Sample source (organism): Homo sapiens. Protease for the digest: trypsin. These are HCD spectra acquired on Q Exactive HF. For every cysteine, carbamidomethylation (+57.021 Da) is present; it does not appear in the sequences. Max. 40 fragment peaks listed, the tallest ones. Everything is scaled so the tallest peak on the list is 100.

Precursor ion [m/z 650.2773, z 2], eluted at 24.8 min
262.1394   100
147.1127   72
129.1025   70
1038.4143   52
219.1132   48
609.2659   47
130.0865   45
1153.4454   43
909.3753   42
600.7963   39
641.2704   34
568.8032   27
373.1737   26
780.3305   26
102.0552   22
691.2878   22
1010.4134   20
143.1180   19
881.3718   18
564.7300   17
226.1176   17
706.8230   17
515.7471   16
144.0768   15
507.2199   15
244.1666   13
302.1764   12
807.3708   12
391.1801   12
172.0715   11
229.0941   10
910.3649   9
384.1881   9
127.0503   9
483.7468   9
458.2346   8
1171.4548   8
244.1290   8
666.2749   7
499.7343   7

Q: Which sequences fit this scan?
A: [Gln->pyro-Glu]-QPREDGNEEDK
How sure: 99%
Not ruled out: nothing close

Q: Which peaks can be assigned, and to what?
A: [(262.1394, "y2"), (147.1127, "y1"), (129.1025, "y1-H2O"), (1038.4143, "b9"), (609.2659, "b5"), (130.0865, "y1-NH3"), (1153.4454, "b10"), (909.3753, "b8"), (641.2704, "p-H2O++"), (373.1737, "y3-H2O"), (780.3305, "b7"), (102.0552, "Imm-E"), (691.2878, "y6"), (1010.4134, "a9"), (881.3718, "a8"), (144.0768, "internal-GN-CO"), (391.1801, "y3"), (172.0715, "internal-GN"), (244.1290, "y2-H2O"), (666.2749, "b6")]

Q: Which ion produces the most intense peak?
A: Identity of m/z 262.1394: y2 - the last 2 residues (DK), charge 1+.

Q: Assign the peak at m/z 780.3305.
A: m/z 780.3305 = b7; the first 7 residues (QPREDGN), charge 1+.